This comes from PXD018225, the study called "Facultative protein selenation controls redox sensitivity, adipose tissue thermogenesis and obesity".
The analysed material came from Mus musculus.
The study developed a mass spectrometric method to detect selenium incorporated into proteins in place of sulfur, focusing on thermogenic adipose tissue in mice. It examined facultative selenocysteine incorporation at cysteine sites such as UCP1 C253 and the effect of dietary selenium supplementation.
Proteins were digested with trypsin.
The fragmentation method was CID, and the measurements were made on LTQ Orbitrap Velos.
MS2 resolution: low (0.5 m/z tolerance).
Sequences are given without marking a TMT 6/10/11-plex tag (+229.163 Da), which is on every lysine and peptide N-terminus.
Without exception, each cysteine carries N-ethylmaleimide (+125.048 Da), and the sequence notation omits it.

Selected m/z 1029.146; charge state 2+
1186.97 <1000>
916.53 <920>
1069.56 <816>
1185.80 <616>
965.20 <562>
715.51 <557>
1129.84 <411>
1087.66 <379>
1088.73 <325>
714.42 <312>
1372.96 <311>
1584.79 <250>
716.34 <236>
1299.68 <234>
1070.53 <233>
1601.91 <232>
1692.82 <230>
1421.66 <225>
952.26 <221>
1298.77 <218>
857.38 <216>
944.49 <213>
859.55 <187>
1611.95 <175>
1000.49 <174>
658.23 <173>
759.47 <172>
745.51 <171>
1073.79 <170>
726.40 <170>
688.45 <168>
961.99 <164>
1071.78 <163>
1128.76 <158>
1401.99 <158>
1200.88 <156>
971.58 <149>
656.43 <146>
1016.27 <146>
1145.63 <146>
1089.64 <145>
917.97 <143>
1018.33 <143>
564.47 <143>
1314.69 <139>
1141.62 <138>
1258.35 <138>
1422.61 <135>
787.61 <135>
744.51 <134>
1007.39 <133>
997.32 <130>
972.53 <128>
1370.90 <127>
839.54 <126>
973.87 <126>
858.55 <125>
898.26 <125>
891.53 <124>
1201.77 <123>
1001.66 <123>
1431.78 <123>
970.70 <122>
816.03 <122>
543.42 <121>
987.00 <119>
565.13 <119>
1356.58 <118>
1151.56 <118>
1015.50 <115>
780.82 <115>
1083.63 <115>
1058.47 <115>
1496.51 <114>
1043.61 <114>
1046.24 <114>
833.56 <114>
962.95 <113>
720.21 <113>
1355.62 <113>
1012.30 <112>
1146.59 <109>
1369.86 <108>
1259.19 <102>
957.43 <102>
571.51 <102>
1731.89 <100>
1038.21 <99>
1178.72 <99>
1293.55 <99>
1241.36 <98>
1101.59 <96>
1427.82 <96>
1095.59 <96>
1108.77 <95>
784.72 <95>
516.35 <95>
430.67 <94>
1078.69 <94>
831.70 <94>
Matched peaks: y5 at 688.45, y6 at 759.47, y9 at 1000.49, y10 at 1087.66, y11 at 1200.88, b5 at 744.51, b6 at 857.38, b7 at 970.70, b10 at 1185.80, b11 at 1298.77, b12 at 1369.86, b5-18 at 726.40, b6-18 at 839.54, b6 isotope at 858.55, y9 isotope at 1001.66, y10 isotope at 1088.73, y11 isotope at 1201.77
Candidate peptides:
  QVLSSLLSGALAGALAK 90%
Modified residues: only the fixed ones; Monoisotopic mass: 2056.2662 Da; Cleavages seen: 7 of 16; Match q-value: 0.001; Species: Mus musculus